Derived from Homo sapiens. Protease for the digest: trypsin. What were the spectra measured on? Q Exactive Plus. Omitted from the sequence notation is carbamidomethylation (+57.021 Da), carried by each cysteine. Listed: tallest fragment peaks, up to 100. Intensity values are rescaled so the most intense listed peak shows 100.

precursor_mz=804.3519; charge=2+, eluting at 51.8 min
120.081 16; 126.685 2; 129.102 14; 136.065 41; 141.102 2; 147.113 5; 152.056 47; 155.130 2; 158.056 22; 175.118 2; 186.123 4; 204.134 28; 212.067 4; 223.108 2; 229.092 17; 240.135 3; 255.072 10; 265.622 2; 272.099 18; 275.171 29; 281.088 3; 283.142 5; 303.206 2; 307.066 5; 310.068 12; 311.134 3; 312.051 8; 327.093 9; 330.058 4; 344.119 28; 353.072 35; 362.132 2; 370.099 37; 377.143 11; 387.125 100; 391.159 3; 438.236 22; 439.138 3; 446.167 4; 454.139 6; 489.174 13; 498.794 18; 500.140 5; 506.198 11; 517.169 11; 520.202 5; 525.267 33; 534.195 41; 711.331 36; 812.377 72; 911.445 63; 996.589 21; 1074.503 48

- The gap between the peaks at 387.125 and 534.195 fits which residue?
  Difference 147.070, in line with phenylalanine (F) (residue mass 147.068).

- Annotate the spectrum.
  120.081 [imm F]; 129.102 [y1-H2O]; 147.113 [y1]; 158.056 [b1]; 186.123 [y2-H2O]; 204.134 [y2]; 255.072 [b2-NH3]; 272.099 [b2]; 275.171 [y3]; 370.099 [b3-NH3]; 377.143 [int. NDF]; 387.125 [b3]; 438.236 [y4]; 506.198 [a4]; 517.169 [b4-NH3]; 525.267 [y5]; 534.195 [b4]; 711.331 [y7]; 812.377 [y8]; 911.445 [y9]; 1074.503 [y10]

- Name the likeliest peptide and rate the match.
  (carb)-NNDFYVTGESYAGK
Conf.: high, 85%

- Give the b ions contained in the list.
  b1, b2, b3 and b4.

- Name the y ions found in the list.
  y1, y2, y3, y4, y5, y7, y8, y9 and y10.

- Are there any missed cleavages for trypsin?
  Missed cleavages: none.

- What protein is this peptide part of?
  Probable serine carboxypeptidase CPVL (CPVL, Q9H3G5), residues 195 to 208.